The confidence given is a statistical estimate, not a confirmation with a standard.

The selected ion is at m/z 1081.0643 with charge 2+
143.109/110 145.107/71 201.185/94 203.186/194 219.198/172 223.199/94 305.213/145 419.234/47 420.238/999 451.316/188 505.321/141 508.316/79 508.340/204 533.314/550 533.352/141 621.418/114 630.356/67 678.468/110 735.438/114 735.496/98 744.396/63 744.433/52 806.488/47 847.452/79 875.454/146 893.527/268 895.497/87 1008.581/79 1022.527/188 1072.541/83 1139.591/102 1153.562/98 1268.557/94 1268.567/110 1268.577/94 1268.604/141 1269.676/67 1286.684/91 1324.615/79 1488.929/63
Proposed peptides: {"[iTRAQ8plex]-DIPNMFMDSAGGLGK[iTRAQ8plex]": "99%"}
PTMs: an iTRAQ 8-plex tag on the N-terminus and an iTRAQ 8-plex tag on K15
Mass error: -1.3 ppm
Matched intensity: 63%
Bonds covered: 11 of 14
Taxon: Felis catus
Observed mass: 2160.114 Da
Peak annotations:
420.238	b1
533.314	b2
893.527	y7
508.340	y2
1022.527	b6
451.316	y1
875.454	b5
305.213	cleaved tag
505.321	a2
1268.604	b8
621.418	y3
1139.591	y9
1153.562	b7
1286.684	y10
1072.541	parent-NH3++
1008.581	y8
744.433	b4
806.488	y6

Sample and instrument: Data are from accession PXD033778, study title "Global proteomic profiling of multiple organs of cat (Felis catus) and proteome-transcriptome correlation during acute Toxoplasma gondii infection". The sample originates from Felis catus. Sample conditions: time: 7 days post-infection. Digested with trypsin. Measured on TripleTOF 5600.